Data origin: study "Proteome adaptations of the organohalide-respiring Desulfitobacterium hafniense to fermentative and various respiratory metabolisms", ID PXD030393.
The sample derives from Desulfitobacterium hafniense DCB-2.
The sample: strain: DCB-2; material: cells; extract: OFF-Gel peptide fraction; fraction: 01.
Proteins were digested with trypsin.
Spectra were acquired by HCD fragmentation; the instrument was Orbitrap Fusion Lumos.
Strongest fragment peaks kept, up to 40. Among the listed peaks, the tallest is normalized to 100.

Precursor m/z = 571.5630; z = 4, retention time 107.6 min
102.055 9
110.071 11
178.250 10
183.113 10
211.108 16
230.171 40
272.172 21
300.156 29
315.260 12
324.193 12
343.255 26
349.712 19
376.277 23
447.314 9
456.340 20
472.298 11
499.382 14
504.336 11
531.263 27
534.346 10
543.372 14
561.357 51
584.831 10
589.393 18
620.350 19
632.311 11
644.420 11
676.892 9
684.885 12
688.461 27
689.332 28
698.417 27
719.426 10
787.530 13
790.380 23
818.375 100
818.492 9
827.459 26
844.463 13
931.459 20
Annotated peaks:
y1 376.277
y2 504.336
y3 561.357
y4 698.417
y4(2+) 349.712
y5 827.459
y8(2+) 584.831
y9(2+) 620.350
y10(2+) 676.892
b3 531.263
b4 632.311
b5 689.332
b6 818.375
b7 931.459
a6 790.380
internal GEI 300.156
immonium E 102.055
immonium H 110.071
tag ion 230.171
Top candidate: (+229.16)-DADTGEILADLIEHGQK(+229.16) (confidence 0.99)
Modified residues: a TMT 6/10/11-plex tag on the N-terminus and a TMT 6/10/11-plex tag on K17; Formula: C93[13C]8H165N23[15N]2O34; Calculated monoisotopic mass: 2282.2160 Da; Precursor mass error: +3.0 ppm; Intensity explained: 62%; Cleavages seen: 12 of 16; Species: Desulfitobacterium hafniense; Residues the ladder does not order: D1-D3, D10-I12